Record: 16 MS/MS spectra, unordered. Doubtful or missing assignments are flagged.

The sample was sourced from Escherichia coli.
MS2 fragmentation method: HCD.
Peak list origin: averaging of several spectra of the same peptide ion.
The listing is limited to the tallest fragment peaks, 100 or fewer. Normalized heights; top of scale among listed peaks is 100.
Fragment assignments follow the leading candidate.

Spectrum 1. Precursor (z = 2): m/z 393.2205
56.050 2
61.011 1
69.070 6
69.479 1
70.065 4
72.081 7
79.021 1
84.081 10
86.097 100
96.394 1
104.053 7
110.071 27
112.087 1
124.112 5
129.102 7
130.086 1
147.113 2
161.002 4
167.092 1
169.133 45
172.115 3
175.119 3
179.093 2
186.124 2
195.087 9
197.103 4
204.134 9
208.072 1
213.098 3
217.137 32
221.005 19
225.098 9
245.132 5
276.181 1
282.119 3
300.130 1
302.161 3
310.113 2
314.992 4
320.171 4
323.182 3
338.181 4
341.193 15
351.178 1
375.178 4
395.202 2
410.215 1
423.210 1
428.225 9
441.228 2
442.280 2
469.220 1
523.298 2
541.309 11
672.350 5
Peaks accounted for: immonium K-NH3 at 84.081; immonium L/I at 86.097; immonium M at 104.053; immonium H at 110.071; y1-H2O at 129.102; y1-NH3 at 130.086; y1 at 147.113; internal-HG-CO at 167.092; y2-H2O at 186.124; internal-HG at 195.087; internal-SH-CO at 197.103; y2 at 204.134; a2 at 217.137; internal-SH at 225.098; b2 at 245.132; internal-SHG at 282.119; b6²⁺ at 320.171; y3-H2O at 323.182; internal-LSH at 338.181; y3 at 341.193; internal-LSHG at 395.202; y4-H2O at 410.215; y4 at 428.225; internal-MLSH at 469.220; y5-H2O at 523.298; y5 at 541.309; y6 at 672.350
First choice: IMLSHGK
How sure: very high, 99%
Backbone bonds with an ion: 6 of 6

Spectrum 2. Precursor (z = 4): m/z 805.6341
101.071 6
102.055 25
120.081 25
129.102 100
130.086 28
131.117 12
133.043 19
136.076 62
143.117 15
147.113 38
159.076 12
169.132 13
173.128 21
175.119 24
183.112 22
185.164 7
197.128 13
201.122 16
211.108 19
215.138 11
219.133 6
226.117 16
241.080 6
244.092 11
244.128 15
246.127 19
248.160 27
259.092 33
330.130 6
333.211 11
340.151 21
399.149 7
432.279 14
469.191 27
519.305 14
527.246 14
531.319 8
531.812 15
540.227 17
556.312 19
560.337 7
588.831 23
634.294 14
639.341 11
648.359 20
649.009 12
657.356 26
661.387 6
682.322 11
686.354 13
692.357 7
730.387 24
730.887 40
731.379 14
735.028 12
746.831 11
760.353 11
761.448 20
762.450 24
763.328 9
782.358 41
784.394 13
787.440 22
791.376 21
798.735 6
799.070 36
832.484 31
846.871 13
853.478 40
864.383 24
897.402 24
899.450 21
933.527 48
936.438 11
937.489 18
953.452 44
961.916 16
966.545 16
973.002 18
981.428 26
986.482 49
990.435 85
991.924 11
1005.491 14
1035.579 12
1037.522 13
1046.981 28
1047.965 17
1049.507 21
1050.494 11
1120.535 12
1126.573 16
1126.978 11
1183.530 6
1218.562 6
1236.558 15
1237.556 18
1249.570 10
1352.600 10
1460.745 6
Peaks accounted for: immonium Q at 101.071; immonium E at 102.055; immonium C(cam) at 133.043; y1 at 175.119; b5 at 556.312; y5 at 634.294; b6-H2O at 639.341; b6 at 657.356; y6 at 763.328; b8 at 853.478; y7 at 864.383; b9 at 966.545; y9 at 1049.507; b19²⁺ at 1050.494; y10 at 1120.535; b10 at 1126.573; y11 at 1249.570
First choice: KEQGLTPVLC[Carbamidomethyl]IGETEAEN[Deamidated]EAGKTEEVC[Carbamidomethyl]AR
How sure: moderate, 70%
Runners-up: KEQ[Deamidated]GLTPVLC[Carbamidomethyl]IGETEAENEAGKTEEVC[Carbamidomethyl]AR - very low, 20%
Too few site-determining ions to place the modification firmly.

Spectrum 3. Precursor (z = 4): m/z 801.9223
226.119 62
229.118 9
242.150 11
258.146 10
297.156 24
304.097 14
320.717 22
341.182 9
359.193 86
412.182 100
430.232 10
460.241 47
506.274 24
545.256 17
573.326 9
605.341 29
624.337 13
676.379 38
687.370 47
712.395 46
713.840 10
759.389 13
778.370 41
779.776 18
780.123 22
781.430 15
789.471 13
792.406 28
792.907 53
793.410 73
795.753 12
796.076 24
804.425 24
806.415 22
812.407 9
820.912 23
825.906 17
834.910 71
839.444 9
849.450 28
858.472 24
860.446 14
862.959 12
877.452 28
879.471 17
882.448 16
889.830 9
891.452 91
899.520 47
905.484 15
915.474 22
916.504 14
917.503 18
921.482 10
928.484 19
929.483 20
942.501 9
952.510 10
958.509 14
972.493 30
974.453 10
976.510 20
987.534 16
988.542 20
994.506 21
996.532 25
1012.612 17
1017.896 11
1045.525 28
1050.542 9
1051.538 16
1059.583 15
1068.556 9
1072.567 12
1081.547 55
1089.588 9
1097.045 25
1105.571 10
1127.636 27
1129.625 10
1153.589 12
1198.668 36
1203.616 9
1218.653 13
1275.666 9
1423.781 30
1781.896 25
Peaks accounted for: internal-VGT at 258.146; internal-PQA at 297.156; y3-H2O at 341.182; y3 at 359.193; internal-PQAD at 412.182; b4 at 430.232; y4 at 460.241; b5 at 545.256; y5 at 573.326; internal-PQADLV at 624.337; y6 at 687.370; y13²⁺ at 712.395; b13²⁺ at 713.840; b14²⁺ at 778.370; b15-H2O²⁺ at 825.906; b15²⁺ at 834.910; a8 at 849.450; b8 at 877.452; b16-H2O²⁺ at 882.448; b16²⁺ at 891.452; y8 at 899.520; b9-H2O at 958.509; b9 at 976.510; y9 at 1012.612; b20²⁺ at 1097.045; y10 at 1127.636; b21²⁺ at 1153.589; y11 at 1198.668; y13 at 1423.781; b16 at 1781.896
First choice: KATEN[Deamidated]GFKVGTYEELIPQADLVINLTPDK
How sure: very high, 99%
Backbone bonds with an ion: 16 of 28

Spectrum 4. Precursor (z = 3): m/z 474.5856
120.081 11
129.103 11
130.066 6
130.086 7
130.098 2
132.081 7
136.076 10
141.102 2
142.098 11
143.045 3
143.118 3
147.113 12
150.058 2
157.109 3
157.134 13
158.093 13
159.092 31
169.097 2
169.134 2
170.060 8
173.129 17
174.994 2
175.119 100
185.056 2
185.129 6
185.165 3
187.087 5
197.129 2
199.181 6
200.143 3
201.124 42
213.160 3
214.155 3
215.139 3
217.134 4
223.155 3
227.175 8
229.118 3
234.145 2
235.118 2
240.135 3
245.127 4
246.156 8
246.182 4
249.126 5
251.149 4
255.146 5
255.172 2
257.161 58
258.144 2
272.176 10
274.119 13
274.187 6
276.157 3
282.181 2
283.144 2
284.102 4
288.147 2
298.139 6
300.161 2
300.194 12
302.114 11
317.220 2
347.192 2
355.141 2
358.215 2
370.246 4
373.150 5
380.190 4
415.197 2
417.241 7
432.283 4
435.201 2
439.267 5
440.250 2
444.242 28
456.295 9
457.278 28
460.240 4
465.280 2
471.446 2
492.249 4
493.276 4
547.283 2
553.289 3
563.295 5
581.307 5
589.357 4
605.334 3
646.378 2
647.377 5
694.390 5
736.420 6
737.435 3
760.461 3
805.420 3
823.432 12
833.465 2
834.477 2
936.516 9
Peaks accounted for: y1-H2O at 129.103; y2-NH3²⁺ at 130.066; y1-NH3 at 130.086; y1 at 147.113; a2 at 157.134; immonium W at 159.092; b2 at 185.129; y2-H2O at 258.144; y2 at 276.157; internal-PAE at 298.139; y3 at 347.192; internal-ADW at 373.150; internal-ELH at 380.190; internal-DWL at 415.197; internal-HPAE at 435.201; y4 at 444.242; internal-LELH at 493.276; y9-NH3²⁺ at 553.289; y5-H2O at 563.295; y5 at 581.307; y6 at 694.390; y7-H2O at 805.420; y7 at 823.432; y8 at 936.516
First choice: IADWLELHPAEK
How sure: very high, 99%
Backbone bonds with an ion: 9 of 11

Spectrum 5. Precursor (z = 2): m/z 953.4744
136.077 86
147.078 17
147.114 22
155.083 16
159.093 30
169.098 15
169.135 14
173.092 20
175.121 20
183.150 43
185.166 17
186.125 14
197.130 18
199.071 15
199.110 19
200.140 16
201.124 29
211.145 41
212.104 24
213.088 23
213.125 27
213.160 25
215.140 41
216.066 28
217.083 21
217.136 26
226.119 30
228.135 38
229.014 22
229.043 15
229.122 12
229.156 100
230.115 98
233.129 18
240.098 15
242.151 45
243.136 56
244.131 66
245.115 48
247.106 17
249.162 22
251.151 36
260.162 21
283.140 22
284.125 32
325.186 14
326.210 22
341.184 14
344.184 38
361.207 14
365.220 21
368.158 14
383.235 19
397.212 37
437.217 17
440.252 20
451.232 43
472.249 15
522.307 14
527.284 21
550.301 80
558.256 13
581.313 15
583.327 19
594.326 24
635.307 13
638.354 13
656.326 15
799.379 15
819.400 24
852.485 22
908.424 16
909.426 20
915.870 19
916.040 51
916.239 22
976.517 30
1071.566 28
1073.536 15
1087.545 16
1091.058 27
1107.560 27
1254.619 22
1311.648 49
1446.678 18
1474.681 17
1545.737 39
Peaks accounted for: immonium Y at 136.077; y2-H2O at 242.151; y2-NH3 at 243.136; b2 at 251.151; y2 at 260.162; y3-NH3 at 344.184; y3 at 361.207; internal-FGY at 368.158; internal-AEVP at 397.212; internal-HAEV at 437.217; b4 at 451.232; a5 at 522.307; b5 at 550.301; internal-PLSEM at 558.256; y6-NH3 at 635.307; b12²⁺ at 656.326; b9 at 976.517; b10 at 1107.560; b11 at 1254.619; b12 at 1311.648; b13 at 1474.681; b14 at 1545.737
First choice: IHAEVPLSEMFGYATQL
How sure: very high, 99%
Backbone bonds with an ion: 10 of 16

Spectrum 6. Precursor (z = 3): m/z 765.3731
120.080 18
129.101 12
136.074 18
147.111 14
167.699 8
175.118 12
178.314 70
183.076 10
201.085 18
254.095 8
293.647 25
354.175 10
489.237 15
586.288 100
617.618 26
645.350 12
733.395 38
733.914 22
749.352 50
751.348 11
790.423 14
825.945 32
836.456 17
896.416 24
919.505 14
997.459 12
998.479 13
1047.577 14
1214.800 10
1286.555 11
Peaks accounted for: immonium F at 120.080; immonium Y at 136.074; y1 at 175.118; y5²⁺ at 293.647; y4 at 489.237; y5 at 586.288; y6 at 749.352; b9 at 836.456; y7 at 896.416; b10-H2O at 919.505; y8 at 997.459; y8 M+1 at 998.479; y11 at 1286.555
First choice: IGATTHVGVTASSDTFYPGQER
How sure: high, 90%
Backbone bonds with an ion: 8 of 21

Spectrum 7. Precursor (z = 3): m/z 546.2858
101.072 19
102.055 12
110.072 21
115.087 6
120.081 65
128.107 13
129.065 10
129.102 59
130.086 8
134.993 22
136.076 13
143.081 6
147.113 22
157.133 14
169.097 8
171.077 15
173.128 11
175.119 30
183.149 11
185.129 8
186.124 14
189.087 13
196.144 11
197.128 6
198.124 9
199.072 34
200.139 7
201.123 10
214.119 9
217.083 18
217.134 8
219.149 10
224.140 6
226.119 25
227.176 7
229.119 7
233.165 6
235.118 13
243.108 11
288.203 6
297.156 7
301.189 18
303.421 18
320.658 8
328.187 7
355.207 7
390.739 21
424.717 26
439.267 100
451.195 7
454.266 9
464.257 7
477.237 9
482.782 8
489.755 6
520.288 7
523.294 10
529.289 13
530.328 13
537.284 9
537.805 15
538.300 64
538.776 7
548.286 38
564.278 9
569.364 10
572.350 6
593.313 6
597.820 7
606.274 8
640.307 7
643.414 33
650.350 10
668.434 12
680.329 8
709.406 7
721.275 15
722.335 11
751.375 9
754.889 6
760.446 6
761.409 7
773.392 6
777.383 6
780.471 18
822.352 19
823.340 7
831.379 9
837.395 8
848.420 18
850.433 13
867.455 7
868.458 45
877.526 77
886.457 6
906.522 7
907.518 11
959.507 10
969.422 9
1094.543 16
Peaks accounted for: immonium E at 102.055; immonium F at 120.081; y1-H2O at 129.102; y1-NH3 at 130.086; y1 at 147.113; y4 at 477.237; b5 at 569.364; y5 at 606.274; b6 at 668.434; y7 at 822.352; y8 at 969.422
First choice: IKDLVVFTDEENSK
How sure: high, 90%
Backbone bonds with an ion: 6 of 13

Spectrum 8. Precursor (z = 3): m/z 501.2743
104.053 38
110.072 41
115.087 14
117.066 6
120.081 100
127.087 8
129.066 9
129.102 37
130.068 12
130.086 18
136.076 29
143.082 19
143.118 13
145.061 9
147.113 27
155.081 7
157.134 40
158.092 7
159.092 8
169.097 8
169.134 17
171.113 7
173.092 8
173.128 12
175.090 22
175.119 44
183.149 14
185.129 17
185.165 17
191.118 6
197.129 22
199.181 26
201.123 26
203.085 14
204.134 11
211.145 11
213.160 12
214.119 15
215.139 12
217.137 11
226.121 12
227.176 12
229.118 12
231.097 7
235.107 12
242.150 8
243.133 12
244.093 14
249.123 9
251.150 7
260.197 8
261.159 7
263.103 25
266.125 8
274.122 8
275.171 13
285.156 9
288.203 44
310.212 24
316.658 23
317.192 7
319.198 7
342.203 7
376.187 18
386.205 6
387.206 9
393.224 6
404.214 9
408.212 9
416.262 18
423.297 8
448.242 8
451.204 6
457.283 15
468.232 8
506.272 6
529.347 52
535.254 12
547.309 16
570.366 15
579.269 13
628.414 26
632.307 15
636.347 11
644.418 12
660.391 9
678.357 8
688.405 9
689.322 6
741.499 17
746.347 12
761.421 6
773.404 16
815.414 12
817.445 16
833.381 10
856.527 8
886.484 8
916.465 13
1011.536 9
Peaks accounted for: immonium M at 104.053; immonium F at 120.081; y1-H2O at 129.102; y1-NH3 at 130.086; y1 at 147.113; a2 at 183.149; y2 at 204.134; b2 at 211.145; y3 at 275.171; b3 at 310.212; y6²⁺ at 316.658; y4-H2O at 386.205; y4 at 404.214; b4 at 423.297; internal-PVIF at 457.283; y5 at 535.254; b5 at 570.366; y6 at 632.307; y7 at 689.322; y8 at 746.347; y9 at 833.381
First choice: IPVIFVSGGPMEAGK
How sure: very high, 99%
Backbone bonds with an ion: 13 of 14

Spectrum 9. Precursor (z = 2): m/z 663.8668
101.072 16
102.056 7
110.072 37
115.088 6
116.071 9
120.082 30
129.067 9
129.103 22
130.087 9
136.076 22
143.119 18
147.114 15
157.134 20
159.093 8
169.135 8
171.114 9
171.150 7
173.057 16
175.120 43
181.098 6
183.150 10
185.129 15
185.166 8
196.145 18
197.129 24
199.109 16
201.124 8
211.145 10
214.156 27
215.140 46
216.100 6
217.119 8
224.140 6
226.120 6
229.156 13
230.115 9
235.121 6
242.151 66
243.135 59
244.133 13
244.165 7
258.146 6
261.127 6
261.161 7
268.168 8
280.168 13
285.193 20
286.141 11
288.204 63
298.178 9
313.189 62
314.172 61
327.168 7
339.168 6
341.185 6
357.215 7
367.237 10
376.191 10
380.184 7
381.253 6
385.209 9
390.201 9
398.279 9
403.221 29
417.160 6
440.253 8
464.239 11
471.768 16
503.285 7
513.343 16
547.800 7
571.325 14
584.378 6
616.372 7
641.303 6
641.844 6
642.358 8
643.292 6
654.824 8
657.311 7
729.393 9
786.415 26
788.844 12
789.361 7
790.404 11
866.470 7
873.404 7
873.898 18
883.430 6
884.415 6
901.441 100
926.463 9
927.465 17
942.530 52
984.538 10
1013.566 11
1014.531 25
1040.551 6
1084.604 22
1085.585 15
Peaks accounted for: immonium Q at 101.072; immonium E at 102.056; y1-H2O at 129.103; y1-NH3 at 130.087; y1 at 147.114; a2 at 215.140; b2 at 243.135; y2-H2O at 258.146; b3 at 314.172; internal-PTQ at 327.168; internal-AAPT at 341.185; a4 at 357.215; b4 at 385.209; y3 at 390.201; internal-PTQL at 440.253; y8²⁺ at 471.768; y4 at 503.285; y5 at 616.372; y8 at 942.530; y9 at 1013.566; y10 at 1084.604
First choice: IEAAPTQLLNEK
How sure: very high, 99%
Backbone bonds with an ion: 7 of 11

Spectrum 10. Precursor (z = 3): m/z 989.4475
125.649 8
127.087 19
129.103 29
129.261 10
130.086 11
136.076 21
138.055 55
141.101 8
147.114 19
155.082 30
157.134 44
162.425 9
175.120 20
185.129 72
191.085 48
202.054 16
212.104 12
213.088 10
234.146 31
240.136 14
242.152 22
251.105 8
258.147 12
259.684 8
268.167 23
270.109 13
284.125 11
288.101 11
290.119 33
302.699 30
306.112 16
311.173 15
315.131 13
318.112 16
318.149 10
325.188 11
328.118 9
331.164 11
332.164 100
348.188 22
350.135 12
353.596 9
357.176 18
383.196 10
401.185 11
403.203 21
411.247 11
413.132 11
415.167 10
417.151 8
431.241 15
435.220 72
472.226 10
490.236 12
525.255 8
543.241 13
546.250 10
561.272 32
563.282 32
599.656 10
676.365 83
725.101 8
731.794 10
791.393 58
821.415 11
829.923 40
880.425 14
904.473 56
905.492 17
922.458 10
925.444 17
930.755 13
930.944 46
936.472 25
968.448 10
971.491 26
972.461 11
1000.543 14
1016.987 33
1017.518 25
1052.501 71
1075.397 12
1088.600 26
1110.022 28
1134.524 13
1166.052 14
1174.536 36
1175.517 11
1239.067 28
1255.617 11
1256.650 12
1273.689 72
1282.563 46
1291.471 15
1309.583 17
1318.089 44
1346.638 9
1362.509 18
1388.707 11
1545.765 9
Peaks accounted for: y1-H2O at 129.103; y1-NH3 at 130.086; y1 at 147.114; a2 at 157.134; b2 at 185.129; y2 at 234.146; internal-LQ at 242.152; b3-CH4SO at 268.167; internal-M[Oxidation]AS-H2O at 288.101; internal-AM[Oxidation]A at 290.119; internal-M[Oxidation]AS at 306.112; y3-NH3 at 331.164; b3 at 332.164; y3 at 348.188; internal-DLQ at 357.176; b4 at 403.203; y4 at 435.220; b5-H2O at 472.226; b5 at 490.236; y5-NH3 at 546.250; y5 at 563.282; y6 at 676.365; y7 at 791.393; y15-NH3²⁺ at 821.415; y15²⁺ at 829.923; y8 at 904.473; y17-NH3²⁺ at 922.458; y17²⁺ at 930.944; y9-NH3 at 1000.543; y19²⁺ at 1016.987; y20²⁺ at 1052.501; y10 at 1088.600; y21²⁺ at 1110.022; y22²⁺ at 1174.536; y23²⁺ at 1239.067; y12-NH3 at 1256.650; y12 at 1273.689; y24²⁺ at 1282.563; y25-NH3²⁺ at 1309.583; y25²⁺ at 1318.089; y13 at 1388.707
First choice: IAM[Oxidation]ASEEDAGDSDNRN[Deamidated]GQALLDLQSNSK
How sure: high, 95%
Backbone bonds with an ion: 21 of 27

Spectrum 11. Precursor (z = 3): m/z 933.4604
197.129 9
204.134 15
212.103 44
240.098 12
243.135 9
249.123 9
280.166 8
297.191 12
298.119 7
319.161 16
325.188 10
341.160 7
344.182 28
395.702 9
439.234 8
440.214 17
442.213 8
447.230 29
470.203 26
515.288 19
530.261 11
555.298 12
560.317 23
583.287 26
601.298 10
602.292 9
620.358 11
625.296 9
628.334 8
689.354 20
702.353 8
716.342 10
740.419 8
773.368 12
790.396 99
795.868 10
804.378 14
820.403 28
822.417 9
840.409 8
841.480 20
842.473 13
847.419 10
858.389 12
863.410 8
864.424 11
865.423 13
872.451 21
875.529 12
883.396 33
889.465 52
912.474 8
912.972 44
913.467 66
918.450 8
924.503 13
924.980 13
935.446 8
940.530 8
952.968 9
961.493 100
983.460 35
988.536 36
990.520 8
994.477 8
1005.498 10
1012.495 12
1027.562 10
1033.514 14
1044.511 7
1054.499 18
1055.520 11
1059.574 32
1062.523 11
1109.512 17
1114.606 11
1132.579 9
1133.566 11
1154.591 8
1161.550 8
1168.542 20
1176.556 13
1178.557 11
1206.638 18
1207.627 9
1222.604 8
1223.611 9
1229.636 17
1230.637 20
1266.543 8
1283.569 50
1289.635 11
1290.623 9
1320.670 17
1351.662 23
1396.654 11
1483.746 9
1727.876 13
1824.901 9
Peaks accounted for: b2 at 243.135; y5 at 560.317; y8 at 847.419; y9 at 918.450; y10 at 1005.498; y11-H2O at 1044.511; y20-NH3²⁺ at 1055.520; y11 at 1062.523; b21-H2O²⁺ at 1168.542; y12 at 1176.556; y13 at 1289.635; y13 M+1 at 1290.623; b11 at 1396.654
First choice: IEKDWYTLMN[Deamidated]TIINGSASEADAARK
How sure: high, 85%
Backbone bonds with an ion: 9 of 24

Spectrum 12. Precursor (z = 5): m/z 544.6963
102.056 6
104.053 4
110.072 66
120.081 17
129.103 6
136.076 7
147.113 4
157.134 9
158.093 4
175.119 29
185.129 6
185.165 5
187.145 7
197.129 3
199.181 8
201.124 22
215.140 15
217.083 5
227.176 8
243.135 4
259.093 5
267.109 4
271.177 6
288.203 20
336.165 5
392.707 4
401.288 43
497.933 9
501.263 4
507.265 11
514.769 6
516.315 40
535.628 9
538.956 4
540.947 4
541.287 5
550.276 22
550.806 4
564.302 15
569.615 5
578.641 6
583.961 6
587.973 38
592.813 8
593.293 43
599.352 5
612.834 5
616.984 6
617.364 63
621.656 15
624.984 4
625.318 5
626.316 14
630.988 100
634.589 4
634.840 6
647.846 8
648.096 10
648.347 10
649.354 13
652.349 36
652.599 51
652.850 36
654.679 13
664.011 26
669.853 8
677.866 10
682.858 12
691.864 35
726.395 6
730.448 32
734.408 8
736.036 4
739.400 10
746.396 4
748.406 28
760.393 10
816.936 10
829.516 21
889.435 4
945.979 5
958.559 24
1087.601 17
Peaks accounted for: immonium E at 102.056; immonium H at 110.072; immonium F at 120.081; a2 at 157.134; y1-NH3 at 158.093; y1 at 175.119; b2 at 185.129; internal-IT-CO at 187.145; internal-IT-H2O at 197.129; internal-LI-CO at 199.181; internal-IT at 215.140; internal-TD at 217.083; internal-LI at 227.176; internal-EE at 259.093; internal-HE at 267.109; y2-NH3 at 271.177; y2 at 288.203; internal-PTH at 336.165; b7²⁺ at 392.707; y3 at 401.288; b9²⁺ at 514.769; y4 at 516.315; precursor-NH3⁵⁺ at 541.287; b10²⁺ at 564.302; b16³⁺ at 587.973; y5-H2O at 599.352; y10²⁺ at 612.834; y5 at 617.364; b17³⁺ at 630.988; b12²⁺ at 649.354; b18³⁺ at 664.011; y6 at 730.448; b14-H2O²⁺ at 739.400; b14²⁺ at 748.406; b15²⁺ at 816.936; y7 at 829.516; b17²⁺ at 945.979; y8 at 958.559; y9 at 1087.601
First choice: IADRGDRPFVLGPTHEEVITDLIR
How sure: very high, 99%
Backbone bonds with an ion: 15 of 23

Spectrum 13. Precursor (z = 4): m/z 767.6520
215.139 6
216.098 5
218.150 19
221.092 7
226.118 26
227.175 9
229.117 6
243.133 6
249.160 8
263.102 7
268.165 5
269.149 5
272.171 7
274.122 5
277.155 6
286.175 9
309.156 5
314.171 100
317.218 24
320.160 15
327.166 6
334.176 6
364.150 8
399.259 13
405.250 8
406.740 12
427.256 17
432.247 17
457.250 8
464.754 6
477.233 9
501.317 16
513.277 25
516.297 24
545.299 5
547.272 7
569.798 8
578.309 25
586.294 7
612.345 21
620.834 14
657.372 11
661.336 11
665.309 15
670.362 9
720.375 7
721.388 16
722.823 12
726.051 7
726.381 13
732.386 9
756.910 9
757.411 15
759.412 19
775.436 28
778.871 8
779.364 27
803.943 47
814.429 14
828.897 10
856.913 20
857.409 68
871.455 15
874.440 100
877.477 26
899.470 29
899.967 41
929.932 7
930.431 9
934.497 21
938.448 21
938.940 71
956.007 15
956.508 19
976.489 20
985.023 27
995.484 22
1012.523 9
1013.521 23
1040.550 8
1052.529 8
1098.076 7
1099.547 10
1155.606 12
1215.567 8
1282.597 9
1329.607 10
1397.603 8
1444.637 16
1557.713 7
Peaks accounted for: internal-GPL at 268.165; internal-PQT-H2O at 309.156; internal-PQT at 327.166; internal-VSF at 334.176; y4 at 501.317; b5 at 513.277; b6 at 612.345; y10²⁺ at 620.834; y11²⁺ at 670.362; b7 at 759.412; y13²⁺ at 775.436; y14²⁺ at 803.943; b8-NH3 at 857.409; b8 at 874.440; y15²⁺ at 877.477; y16²⁺ at 934.497; y17²⁺ at 985.023; b10 at 1099.547
First choice: IRAGDVFDPQTNFGPLVSFPHRDNVLR
How sure: high, 90%
Backbone bonds with an ion: 12 of 26

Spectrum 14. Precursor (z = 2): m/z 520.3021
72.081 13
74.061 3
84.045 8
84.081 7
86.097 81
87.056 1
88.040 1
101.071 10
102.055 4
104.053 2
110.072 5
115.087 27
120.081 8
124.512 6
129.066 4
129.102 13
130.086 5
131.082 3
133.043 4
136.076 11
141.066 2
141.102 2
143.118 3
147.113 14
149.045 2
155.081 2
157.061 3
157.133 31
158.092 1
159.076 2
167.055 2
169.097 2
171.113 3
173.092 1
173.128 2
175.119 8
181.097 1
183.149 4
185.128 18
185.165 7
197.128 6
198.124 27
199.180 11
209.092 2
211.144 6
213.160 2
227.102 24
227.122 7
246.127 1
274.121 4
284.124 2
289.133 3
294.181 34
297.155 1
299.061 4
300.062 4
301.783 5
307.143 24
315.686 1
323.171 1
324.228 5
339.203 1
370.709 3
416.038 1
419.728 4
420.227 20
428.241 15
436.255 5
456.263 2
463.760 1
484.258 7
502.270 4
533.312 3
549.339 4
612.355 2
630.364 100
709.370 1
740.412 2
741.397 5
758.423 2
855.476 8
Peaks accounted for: immonium Q-NH3 at 84.045; immonium K-NH3 at 84.081; immonium L/I at 86.097; immonium Q at 101.071; y1-H2O at 129.102; y1-NH3 at 130.086; immonium C(cam) at 133.043; internal-AP-CO at 141.102; y1 at 147.113; a2 at 157.133; internal-AP at 169.097; internal-PI-CO at 183.149; b2 at 185.128; internal-PI at 211.144; internal-LC[Carbamidomethyl]-CO at 246.127; internal-LC[Carbamidomethyl] at 274.121; y2-H2O at 289.133; internal-APQ at 297.155; y2 at 307.143; y5²⁺ at 315.686; internal-PQP at 323.171; internal-PIL at 324.228; internal-QPI at 339.203; y7-NH3²⁺ at 419.728; y3 at 420.227; y7²⁺ at 428.241; internal-PQPI at 436.255; y8²⁺ at 463.760; internal-PILC[Carbamidomethyl] at 484.258; y4 at 533.312; internal-PQPIL at 549.339; y5 at 630.364; internal-PQPILC[Carbamidomethyl] at 709.370; y6-NH3 at 741.397; y6 at 758.423; y7 at 855.476
First choice: IAPQPILC[Carbamidomethyl]K
How sure: very high, 99%
Backbone bonds with an ion: 8 of 8

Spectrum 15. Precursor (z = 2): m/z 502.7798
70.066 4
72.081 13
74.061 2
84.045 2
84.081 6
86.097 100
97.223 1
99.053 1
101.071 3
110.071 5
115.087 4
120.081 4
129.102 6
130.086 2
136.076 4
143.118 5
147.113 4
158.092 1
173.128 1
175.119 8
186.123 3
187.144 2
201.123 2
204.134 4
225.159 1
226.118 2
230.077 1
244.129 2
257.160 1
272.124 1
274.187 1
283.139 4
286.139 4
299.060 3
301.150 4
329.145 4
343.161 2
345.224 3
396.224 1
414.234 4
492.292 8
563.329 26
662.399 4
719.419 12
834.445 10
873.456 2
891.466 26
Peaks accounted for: immonium V at 72.081; immonium L/I at 86.097; immonium F at 120.081; a2 at 143.118; y1-NH3 at 158.092; y1 at 175.119; internal-GDG at 230.077; y2-NH3 at 257.160; internal-DGV at 272.124; y2 at 274.187; b3 at 286.139; internal-GDGV at 329.145; b4 at 343.161; y3 at 345.224; y4 at 492.292; y5 at 563.329; y6 at 662.399; y7 at 719.419; y8 at 834.445; y9-H2O at 873.456; y9 at 891.466
First choice: IGDGVAFAVR
How sure: very high, 99%
Backbone bonds with an ion: 9 of 9

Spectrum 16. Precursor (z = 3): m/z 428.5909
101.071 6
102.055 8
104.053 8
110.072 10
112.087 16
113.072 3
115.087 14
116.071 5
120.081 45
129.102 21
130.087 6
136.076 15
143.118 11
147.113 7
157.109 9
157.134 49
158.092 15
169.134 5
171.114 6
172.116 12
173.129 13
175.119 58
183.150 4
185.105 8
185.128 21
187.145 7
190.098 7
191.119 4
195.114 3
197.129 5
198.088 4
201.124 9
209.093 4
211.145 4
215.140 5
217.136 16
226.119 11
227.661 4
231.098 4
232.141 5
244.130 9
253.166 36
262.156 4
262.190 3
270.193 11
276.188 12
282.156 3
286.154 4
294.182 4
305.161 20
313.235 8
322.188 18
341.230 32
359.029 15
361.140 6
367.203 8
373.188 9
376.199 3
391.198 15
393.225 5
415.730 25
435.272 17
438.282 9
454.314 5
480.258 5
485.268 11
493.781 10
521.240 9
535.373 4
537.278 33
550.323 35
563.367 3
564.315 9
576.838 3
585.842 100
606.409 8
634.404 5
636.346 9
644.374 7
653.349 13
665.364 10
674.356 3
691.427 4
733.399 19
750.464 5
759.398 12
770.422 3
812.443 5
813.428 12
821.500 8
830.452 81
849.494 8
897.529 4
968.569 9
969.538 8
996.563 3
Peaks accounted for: immonium R-NH3 at 112.087; immonium F at 120.081; y1-H2O at 157.109; a2 at 157.134; y1-NH3 at 158.092; internal-PV-CO at 169.134; y1 at 175.119; b2 at 185.128; internal-PP at 195.114; internal-PV at 197.129; internal-VGS-H2O at 226.119; b4²⁺ at 227.661; internal-VGS at 244.130; internal-IR at 270.193; b5²⁺ at 276.188; internal-PPV at 294.182; y2-NH3 at 305.161; y2 at 322.188; internal-AIR at 341.230; y7²⁺ at 367.203; y3-NH3 at 376.199; y3 at 393.225; y8²⁺ at 415.730; internal-AIRP at 438.282; b4 at 454.314; y4 at 480.258; y9-NH3²⁺ at 485.268; y9²⁺ at 493.781; y5 at 537.278; y10²⁺ at 550.323; y11-H2O²⁺ at 576.838; y11²⁺ at 585.842; y6 at 636.346; y7 at 733.399; y8-H2O at 812.443; y8-NH3 at 813.428; y8 at 830.452
First choice: IAIRPPVGSAFR
How sure: very high, 99%
Backbone bonds with an ion: 11 of 11